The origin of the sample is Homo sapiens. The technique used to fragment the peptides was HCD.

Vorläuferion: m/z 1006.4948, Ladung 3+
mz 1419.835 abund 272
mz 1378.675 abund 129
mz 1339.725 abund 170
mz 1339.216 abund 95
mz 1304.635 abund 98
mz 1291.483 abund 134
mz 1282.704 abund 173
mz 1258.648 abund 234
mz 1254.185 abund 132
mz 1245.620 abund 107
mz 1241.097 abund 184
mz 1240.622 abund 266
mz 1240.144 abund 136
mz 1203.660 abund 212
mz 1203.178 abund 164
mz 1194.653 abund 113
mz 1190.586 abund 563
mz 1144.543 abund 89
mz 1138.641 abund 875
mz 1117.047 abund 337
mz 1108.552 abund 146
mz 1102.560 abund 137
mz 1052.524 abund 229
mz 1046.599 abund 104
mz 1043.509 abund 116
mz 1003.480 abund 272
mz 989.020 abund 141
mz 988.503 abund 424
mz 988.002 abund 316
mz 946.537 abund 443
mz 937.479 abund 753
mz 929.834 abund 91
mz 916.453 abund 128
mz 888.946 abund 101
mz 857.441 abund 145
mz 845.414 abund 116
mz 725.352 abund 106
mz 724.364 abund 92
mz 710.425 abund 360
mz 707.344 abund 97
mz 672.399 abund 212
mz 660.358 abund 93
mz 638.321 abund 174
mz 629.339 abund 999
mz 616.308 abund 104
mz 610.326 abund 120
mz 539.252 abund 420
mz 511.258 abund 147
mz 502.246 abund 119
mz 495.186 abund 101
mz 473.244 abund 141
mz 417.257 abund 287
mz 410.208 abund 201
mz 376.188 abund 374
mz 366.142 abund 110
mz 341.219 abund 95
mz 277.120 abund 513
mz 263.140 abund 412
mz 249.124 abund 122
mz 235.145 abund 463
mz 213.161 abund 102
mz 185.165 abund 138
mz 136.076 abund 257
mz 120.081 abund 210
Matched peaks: 417.257 = y3 +NRK; 629.339 = y5 +PD; 845.414 = y7 +TD; 916.453 = y8 +A; 1003.480 = y9 +S; 502.246 = y9 2+; 1102.560 = y10 +V; 1258.648 = y12 +GV; 888.946 = y17 2+; 937.479 = y18 2+ +P; 988.002 = y19 2+ +T; 1052.524 = y20 2+ +E; 1117.047 = y21 2+ +E; 1190.586 = y22 2+ +F; 1304.635 = y24 2+ +EV; 263.140 = b2 +YV; 410.208 = b3 +F; 539.252 = b4 +E; 638.321 = b5 +V; 1240.622 = y12-H2O; 1043.509 = y20-H2O 2+; 235.145 = a2; 511.258 = a4; 610.326 = a5; 249.124 = int(FE-CO); 277.120 = int(FE); 376.188 = int(VFE); 616.308 = int(PQGSFV); 120.081 = Imm-F; 136.076 = Imm-Y; 988.503 = y19 2+ isotope
Top hit: YVFEVFEETPQGSFVGVVSATDPDNRK, probability 0.99
Mods: none
Monoisotopic mass: 3016.4454 Da
Error: +5.7 ppm
Cleavages seen: 16 of 26
Taxon: Homo sapiens
Observed mass: 3016.463 Da